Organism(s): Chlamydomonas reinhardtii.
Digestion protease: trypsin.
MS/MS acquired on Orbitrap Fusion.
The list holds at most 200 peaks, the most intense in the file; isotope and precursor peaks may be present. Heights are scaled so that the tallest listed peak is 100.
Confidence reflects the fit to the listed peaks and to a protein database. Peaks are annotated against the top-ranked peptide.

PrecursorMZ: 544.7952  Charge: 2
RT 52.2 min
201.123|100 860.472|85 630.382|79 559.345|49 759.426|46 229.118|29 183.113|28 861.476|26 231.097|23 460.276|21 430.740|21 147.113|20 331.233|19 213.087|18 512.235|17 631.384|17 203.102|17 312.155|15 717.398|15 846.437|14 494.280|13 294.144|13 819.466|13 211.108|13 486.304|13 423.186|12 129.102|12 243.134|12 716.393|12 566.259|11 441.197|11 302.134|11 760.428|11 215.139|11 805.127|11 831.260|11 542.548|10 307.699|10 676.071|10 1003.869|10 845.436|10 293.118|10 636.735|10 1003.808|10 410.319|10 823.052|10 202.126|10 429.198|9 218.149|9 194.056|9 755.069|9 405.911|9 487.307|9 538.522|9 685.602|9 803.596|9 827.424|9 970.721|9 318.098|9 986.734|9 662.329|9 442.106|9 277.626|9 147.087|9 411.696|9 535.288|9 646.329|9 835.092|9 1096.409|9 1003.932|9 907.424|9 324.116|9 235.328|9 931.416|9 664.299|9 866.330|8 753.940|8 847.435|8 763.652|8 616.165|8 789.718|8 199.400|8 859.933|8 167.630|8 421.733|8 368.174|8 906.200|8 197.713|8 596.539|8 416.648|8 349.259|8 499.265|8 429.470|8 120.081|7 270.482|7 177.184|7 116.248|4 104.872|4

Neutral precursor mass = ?
1087.576 Da, where the mass equals 2 times (m/z − 1.00728).

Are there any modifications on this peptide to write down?
No modification to report.

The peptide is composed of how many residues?
The peptide has 10 residues.

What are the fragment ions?
129.102 y1-H2O
147.113 y1
201.123 a2
202.126 a2 M+1
203.102 internal-TE-CO
211.108 b2-H2O
213.087 internal-TE-H2O
215.139 internal-EL-CO
218.149 y2
229.118 b2
231.097 internal-TE
243.134 internal-EL
302.134 internal-TEA
312.155 b3-H2O
331.233 y3
421.733 y8-H2O++
429.198 internal-EAVE
430.740 y8++
441.197 b4-H2O
460.276 y4
512.235 b5-H2O
559.345 y5
630.382 y6
631.384 y6 M+1
759.426 y7
760.428 y7 M+1
860.472 y8
861.476 y8 M+1

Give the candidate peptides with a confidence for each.
- EVTEAVELAK 99%

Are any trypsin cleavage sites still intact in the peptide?
No site was missed.